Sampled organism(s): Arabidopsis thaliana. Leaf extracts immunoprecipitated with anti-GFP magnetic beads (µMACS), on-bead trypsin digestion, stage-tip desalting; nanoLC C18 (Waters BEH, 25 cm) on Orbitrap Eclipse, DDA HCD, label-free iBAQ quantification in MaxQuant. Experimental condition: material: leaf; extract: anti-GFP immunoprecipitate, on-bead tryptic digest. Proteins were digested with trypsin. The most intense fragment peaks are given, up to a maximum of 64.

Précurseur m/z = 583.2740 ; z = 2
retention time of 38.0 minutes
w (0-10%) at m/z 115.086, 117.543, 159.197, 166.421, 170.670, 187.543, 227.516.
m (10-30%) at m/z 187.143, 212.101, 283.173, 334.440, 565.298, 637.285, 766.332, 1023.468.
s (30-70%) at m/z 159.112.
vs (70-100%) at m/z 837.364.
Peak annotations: 637.285 is y5, 766.332 is y6, 837.364 is y7, 1023.468 is y9, 212.101 is b3-H2O, 115.086 is a2
Sequence: AASVAEEETMK (90%)
Elemental formula: C47H80N12O20S
Monoisotopic mass: 1164.5333 Da
Intensity explained: 55%
Bonds covered: 4 of 10
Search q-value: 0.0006
Protein's organism: Arabidopsis thaliana
Order not shown by the fragments: S3-V4, E7-K11